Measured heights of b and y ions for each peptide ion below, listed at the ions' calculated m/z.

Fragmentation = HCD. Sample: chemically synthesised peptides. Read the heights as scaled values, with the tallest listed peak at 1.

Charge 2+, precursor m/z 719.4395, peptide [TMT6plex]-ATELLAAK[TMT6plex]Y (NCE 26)
628.903 1.00 b8(2+)
681.413 0.50 y4
757.466 0.41 b5
531.298 0.40 b3
610.376 0.36 y3
644.382 0.36 b4
794.497 0.33 y5
301.207 0.29 b1
828.503 0.29 b6
907.581 0.24 y6
539.339 0.23 y2
1137.672 0.22 y8
899.540 0.15 b7
402.255 0.14 b2

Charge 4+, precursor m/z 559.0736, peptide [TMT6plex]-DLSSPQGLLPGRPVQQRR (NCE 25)
547.320 1.00 y9(2+)
632.345 0.34 b4
688.915 0.34 y12(2+)
534.650 0.32 y14(3+)
603.863 0.25 y10(2+)
914.478 0.13 b7
365.216 0.10 y9(3+)
660.405 0.08 y11(2+)
752.945 0.07 y13(2+)
459.613 0.06 y12(3+)
545.313 0.06 b3
1027.562 0.06 b8
175.119 0.05 y1
402.911 0.05 y10(3+)
440.605 0.03 y11(3+)
857.457 0.03 b6
498.794 0.02 y8(2+)
563.660 0.02 y15(3+)
801.471 0.02 y14(2+)
687.059 0.01 b17(3+)
1140.646 0.01 b9

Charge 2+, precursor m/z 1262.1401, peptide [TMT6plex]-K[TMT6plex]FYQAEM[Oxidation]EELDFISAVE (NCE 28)
1003.503 1.00 b12(2+)
929.969 0.94 b11(2+)
1060.045 0.89 b13(2+)
1188.614 0.44 b16(2+)
1103.561 0.38 b14(2+)
1139.079 0.24 b15(2+)
872.455 0.20 b10(2+)
815.913 0.17 b9(2+)
1025.618 0.05 b4
1225.698 0.05 b6
405.198 0.04 y4
518.282 0.04 y5
587.428 0.04 b1
751.392 0.04 b8(2+)
247.129 0.03 y2
734.497 0.03 b2
1096.656 0.03 b5
665.350 0.02 y6
897.560 0.02 b3
148.060 0.01 y1
1372.734 0.01 b7
1501.776 0.01 b8
1630.819 0.01 b9
1743.903 0.01 b10

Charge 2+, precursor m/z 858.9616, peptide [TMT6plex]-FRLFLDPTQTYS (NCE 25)
1021.603 1.00 b6
511.305 0.95 b6(2+)
696.320 0.92 y6
724.909 0.68 b10(2+)
806.440 0.55 b11(2+)
674.385 0.31 b9(2+)
269.113 0.09 y2
906.576 0.09 b5
498.219 0.05 y4
610.355 0.05 b8(2+)
370.161 0.04 y3
646.424 0.04 b3
1347.762 0.04 b9
811.347 0.03 y7

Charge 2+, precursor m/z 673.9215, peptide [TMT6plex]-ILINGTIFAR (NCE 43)
343.254 1.00 b1
175.119 0.98 y1
456.338 0.70 b2
1004.589 0.29 y9
569.422 0.28 b3
841.534 0.28 b6
740.487 0.16 b5
778.421 0.16 y7
891.505 0.15 y8
246.156 0.13 y2
393.224 0.12 y3
683.465 0.11 b4
664.378 0.10 y6
954.619 0.07 b7
506.309 0.06 y4
607.356 0.03 y5
1101.687 0.02 b8

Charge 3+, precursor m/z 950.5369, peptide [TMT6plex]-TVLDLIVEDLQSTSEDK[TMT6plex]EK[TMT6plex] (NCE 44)
658.397 1.00 b4
771.481 0.43 b5
331.218 0.32 b1
430.286 0.24 b2
884.565 0.19 b6
376.276 0.13 y1
543.370 0.12 b3
862.576 0.09 y3
431.792 0.07 y3(2+)
505.318 0.07 y2
1227.703 0.05 b9
983.634 0.04 b7
1381.757 0.03 y8
489.305 0.02 y4(2+)
977.603 0.02 y4
1193.678 0.02 y6
1294.725 0.02 y7
597.343 0.01 y6(2+)
1106.646 0.01 y5
1112.676 0.01 b8

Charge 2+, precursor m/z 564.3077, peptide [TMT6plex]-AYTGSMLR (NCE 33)
175.119 1.00 y1
565.318 0.81 b3
840.412 0.71 b6
709.372 0.47 b5
301.207 0.30 b1
827.408 0.29 y7
953.496 0.29 b7
664.345 0.14 y6
464.271 0.12 b2
563.297 0.11 y5
622.340 0.09 b4
288.203 0.04 y2
419.243 0.04 y3

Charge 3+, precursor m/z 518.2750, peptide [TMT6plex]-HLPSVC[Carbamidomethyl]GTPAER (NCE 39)
480.313 1.00 b2
367.229 0.76 b1
472.251 0.52 y4
790.351 0.46 y7
630.321 0.39 y6
332.703 0.25 b4(2+)
664.398 0.24 b4
175.119 0.21 y1
236.629 0.11 y4(2+)
289.187 0.09 b3(2+)
889.420 0.09 y8
375.199 0.08 y3
573.299 0.07 y5
763.466 0.07 b5
976.452 0.07 y9
240.660 0.05 b2(2+)
304.162 0.03 y2
395.679 0.02 y7(2+)
577.366 0.02 b3
184.118 0.01 b1(2+)
382.237 0.01 b5(2+)
537.256 0.01 y10(2+)
1073.504 0.01 y10

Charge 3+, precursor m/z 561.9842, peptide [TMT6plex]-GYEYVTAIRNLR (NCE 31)
579.298 1.00 b3
742.361 0.99 b4
553.327 0.76 y9(2+)
175.119 0.58 y1
755.417 0.51 b11(2+)
698.875 0.29 b10(2+)
841.429 0.27 b5
699.380 0.26 y11(2+)
402.246 0.14 y3
422.262 0.13 y7(2+)
450.255 0.11 b2
641.853 0.10 b9(2+)
288.203 0.07 y2
371.738 0.07 y6(2+)
287.192 0.06 b1
617.849 0.06 y10(2+)
1013.514 0.06 b7
942.477 0.05 b6

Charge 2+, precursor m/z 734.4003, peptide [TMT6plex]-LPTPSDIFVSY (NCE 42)
840.466 1.00 b6
541.355 0.33 b3
343.254 0.23 b1
953.551 0.16 b7
182.081 0.09 y1
269.113 0.08 y2
1100.619 0.04 b8
725.440 0.03 b5
440.307 0.02 b2

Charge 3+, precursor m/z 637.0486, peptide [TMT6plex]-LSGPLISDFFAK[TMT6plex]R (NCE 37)
697.445 1.00 b5
1012.578 1.00 y6
783.946 0.90 y12(2+)
740.430 0.62 y11(2+)
175.119 0.59 y1
487.308 0.59 b3
343.254 0.52 b1
868.013 0.48 b12(2+)
1099.610 0.41 y7
430.286 0.31 b2
810.529 0.31 b6
897.551 0.31 y5
711.919 0.28 y10(2+)
550.309 0.14 y7(2+)
375.745 0.10 y4(2+)
1212.694 0.10 y8